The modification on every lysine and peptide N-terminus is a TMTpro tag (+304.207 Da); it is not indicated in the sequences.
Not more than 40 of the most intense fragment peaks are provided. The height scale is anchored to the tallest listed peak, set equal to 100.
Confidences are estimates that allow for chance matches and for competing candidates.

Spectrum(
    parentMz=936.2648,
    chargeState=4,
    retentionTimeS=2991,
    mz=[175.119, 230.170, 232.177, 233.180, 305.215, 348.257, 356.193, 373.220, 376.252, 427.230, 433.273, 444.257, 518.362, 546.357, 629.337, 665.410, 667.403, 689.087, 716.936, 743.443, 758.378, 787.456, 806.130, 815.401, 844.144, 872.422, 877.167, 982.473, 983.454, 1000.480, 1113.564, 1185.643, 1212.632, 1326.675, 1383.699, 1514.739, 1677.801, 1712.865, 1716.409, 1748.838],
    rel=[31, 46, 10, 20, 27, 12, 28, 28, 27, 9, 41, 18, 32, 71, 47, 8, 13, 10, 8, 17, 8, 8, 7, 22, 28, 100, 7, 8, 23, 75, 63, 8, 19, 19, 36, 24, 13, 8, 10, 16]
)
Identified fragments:
175.119: y1
305.215: whole tag
348.257: a1
356.193: y3-17
373.220: y3
376.252: b1
427.230: y4-17
433.273: b2
444.257: y4
518.362: a3
546.357: b3
629.337: y6
665.410: b10^3
667.403: b7^2
689.087: b11^3
716.936: b8^2
743.443: b12^3
758.378: y7
806.130: b14^3
815.401: y8
844.144: b15^3
872.422: y9
877.167: b16^3
982.473: y10-18
983.454: y10-17
1000.480: y10
1113.564: y11
1212.632: y12
1326.675: y13
1383.699: y14
1514.739: y15
1677.801: y16
1748.838: y17
Match: AGIPKEEVKEAYMGNVLQGGEGQAPTR
Reliability: 99%
Mods: only the fixed ones | Calculated mass: 3741.0341 Da | Mass error: -1.1 ppm | Intensity explained: 89% | Protein: Acetyl-CoA acetyltransferase, mitochondrial (ACAT1, P24752)

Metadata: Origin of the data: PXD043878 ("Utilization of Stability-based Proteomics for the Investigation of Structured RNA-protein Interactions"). In terms of species, the sample is from Homo sapiens. Sample conditions: strain: LNCaP; material: nuclear lysate. Protease: trypsin. Data were collected with HCD fragmentation on Orbitrap Exploris 480.